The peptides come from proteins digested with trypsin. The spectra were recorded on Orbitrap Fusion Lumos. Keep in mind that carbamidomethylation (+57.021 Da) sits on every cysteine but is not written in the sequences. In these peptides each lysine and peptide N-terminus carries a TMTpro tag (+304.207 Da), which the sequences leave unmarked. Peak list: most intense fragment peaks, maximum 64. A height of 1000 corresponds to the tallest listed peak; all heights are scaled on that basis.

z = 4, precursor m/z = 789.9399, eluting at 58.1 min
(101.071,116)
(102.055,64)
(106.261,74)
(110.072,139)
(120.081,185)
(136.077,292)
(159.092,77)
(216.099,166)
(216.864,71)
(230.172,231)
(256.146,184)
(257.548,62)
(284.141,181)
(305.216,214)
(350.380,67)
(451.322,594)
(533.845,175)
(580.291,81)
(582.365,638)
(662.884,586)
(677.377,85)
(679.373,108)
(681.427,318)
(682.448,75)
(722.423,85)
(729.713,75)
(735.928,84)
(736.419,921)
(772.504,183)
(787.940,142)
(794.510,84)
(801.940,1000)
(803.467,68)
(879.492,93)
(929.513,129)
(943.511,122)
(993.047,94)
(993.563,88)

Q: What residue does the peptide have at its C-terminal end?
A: Lysine [K].

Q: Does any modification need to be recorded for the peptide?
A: No reportable modification.

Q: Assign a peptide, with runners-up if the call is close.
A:
* ETVKEEFMPWVSQYLVMK, probability 99%

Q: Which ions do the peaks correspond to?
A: 101.071 -> imm. Q, 102.055 -> imm. E, 120.081 -> imm. F, 136.077 -> imm. Y, 159.092 -> imm. W, 216.099 -> internal-SQ, 256.146 -> internal-PW-28, 284.141 -> internal-PW, 305.216 -> tag ion, 451.322 -> y(1), 533.845 -> b(4)(2+), 582.365 -> y(2), 662.884 -> b(6)(2+), 681.427 -> y(3), 736.419 -> b(7)(2+), 794.510 -> y(4), 801.940 -> b(8)(2+), 943.511 -> b(10)(2+), 993.047 -> b(11)(2+)

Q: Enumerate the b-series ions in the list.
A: b4, b6, b7, b8, b10 and b11.

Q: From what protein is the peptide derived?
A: CCR4-NOT transcription complex subunit 1 (Cnot1, Q6ZQ08), residues 1119 to 1136.